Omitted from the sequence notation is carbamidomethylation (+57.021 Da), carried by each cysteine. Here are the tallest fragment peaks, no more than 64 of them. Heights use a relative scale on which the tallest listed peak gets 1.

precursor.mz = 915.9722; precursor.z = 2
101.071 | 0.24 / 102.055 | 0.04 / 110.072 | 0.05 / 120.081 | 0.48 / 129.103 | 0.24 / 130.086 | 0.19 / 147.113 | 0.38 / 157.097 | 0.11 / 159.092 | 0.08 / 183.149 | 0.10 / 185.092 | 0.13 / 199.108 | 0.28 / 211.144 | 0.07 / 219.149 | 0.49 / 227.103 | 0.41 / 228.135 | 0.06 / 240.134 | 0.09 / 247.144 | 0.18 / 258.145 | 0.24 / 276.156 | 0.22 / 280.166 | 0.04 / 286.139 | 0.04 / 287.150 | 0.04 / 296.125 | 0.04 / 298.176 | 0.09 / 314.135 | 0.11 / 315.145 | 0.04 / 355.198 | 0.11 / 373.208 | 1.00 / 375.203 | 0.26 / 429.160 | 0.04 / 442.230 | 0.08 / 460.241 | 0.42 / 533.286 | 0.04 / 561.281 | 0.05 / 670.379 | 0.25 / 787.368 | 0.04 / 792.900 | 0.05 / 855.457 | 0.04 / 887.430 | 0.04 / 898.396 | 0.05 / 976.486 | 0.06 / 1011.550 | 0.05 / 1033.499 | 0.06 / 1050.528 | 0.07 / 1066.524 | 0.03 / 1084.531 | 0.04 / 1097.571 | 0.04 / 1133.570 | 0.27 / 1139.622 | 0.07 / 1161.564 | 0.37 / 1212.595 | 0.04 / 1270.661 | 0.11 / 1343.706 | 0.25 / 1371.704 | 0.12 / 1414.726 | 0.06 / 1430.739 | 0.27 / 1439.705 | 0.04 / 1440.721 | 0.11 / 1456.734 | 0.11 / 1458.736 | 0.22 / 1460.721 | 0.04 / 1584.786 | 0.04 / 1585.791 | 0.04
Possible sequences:
1. FVQWMQRGQPLSPEK | 0.99
Modified residues: none
Elemental formula: C83H127N23O22S
Error: +2.8 ppm
Matched intensity: 93%
Backbone bonds with an ion: 12 of 14
Protein's organism: Homo sapiens
Neutral mass: 1829.930 Da
Order taken from the database: F1-V2, P10-L11
Annotated peaks: 147.113: y1 +K, 276.156: y2 +E, 373.208: y3 +P, 460.241: y4 +S, 670.379: y6 +PL, 855.457: y8 +GQ, 1011.550: y9 +R, 1139.622: y10 +Q, 1270.661: y11 +M, 1456.734: y12 +W, 1584.786: y13 +Q, 792.900: y13++, 247.144: b2 +FV, 375.203: b3 +Q, 561.281: b4 +W, 976.486: b7 +MQR, 1033.499: b8 +G, 1161.564: b9 +Q, 1371.704: b11 +PL, 1458.736: b12 +S, 129.103: y1-H2O, 130.086: y1-NH3, 258.145: y2-H2O, 355.198: y3-H2O, 442.230: y4-H2O, 1439.705: y12-NH3, 1440.721: b12-H2O, 219.149: a2, 533.286: a4, 1133.570: a9, 1343.706: a11, 1430.739: a12, 157.097: int SP-CO, 183.149: int PL-CO, 185.092: int SP, 199.108: int PE-CO, 211.144: int PL, 227.103: int PE, 228.135: int VQ, 280.166: int PLS-H2O, 287.150: int QW-CO, 296.125: int SPE-H2O, 298.176: int PLS, 314.135: int SPE, 315.145: int QW, 101.071: imm(Q), 102.055: imm(E), 120.081: imm(F), 159.092: imm(W), 1585.791: y13 isotope

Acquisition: Material from Homo sapiens was analysed. Sample details: strain: EBV-transformed B-lymphoblastoid cell line; material: cells; medium: RPMI with 10% fetal calf serum; extract: HLA-DQ bound peptides, anti-DQ affinity purification and acid elution; method: nano-LC C18, Q Exactive data-dependent acquisition, positive mode. These are HCD spectra.